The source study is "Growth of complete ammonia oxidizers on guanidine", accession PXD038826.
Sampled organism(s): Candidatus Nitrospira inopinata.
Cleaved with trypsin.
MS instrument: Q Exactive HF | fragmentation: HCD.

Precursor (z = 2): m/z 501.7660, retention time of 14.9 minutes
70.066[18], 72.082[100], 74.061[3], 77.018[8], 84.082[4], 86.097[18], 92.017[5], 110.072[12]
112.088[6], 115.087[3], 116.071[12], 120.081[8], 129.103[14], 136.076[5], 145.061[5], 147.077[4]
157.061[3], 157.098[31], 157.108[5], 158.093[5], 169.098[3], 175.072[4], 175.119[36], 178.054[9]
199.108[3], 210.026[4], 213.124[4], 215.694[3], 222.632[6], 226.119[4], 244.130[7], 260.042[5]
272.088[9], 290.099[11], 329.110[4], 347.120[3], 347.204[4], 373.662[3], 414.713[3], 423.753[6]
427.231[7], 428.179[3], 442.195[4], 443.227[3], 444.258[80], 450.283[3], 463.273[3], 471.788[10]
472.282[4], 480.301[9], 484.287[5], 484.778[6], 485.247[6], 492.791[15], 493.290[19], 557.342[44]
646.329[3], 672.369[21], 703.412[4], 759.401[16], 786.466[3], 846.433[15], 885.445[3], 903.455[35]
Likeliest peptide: VGSSDLPATR [99%]
Chemical formula: C41H71N13O16
Monoisotopic mass: 1001.5142 Da
Matched intensity: 73%
Backbone bonds with an ion: 8 of 9
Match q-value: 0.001
Precursor neutral mass: 1001.517 Da
Identified fragments:
imm P 70.066
imm V 72.082
imm T 74.061
imm L/I 86.097
imm R-NH3 112.088
a2 129.103
int GS 145.061
int SS-CO 147.077
int SS-H2O 157.061
b2 157.098
y1-H2O 157.108
y1-NH3 158.093
int PA 169.098
int SS 175.072
y1 175.119
b3-H2O 226.119
b3 244.130
int SSD-H2O 272.088
int SSD 290.099
int GSSD 347.120
y3 347.204
y8-H2O^2 414.713
y4-NH3 427.231
b5-H2O 428.179
y9-H2O^2 443.227
y4 444.258
y5 557.342
y6 672.369
y7 759.401
y8 846.433
y9-H2O 885.445
y9 903.455